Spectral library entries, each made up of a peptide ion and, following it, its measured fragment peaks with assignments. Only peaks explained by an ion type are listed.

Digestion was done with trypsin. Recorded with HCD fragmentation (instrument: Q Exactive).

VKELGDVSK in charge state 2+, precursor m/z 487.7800
72.08	14 immonium V
84.08	13 immonium K-NH3
86.10	7 immonium L/I
129.10	100 y1-H2O
130.09	4 y1-NH3
147.11	7 y1
211.14	3 b2-NH3
216.13	2 y2-H2O
228.17	12 b2
234.14	8 y2
286.14	4 LGD internal
333.21	8 y3
357.21	7 b3
415.18	1 ELGD internal
429.73	6 y8-NH3^2+
438.25	21 y8^2+
505.26	9 y5
618.35	11 y6
642.35	2 b6
729.38	10 y7-H2O
747.39	36 y7
875.48	4 y8
P(correct): 99%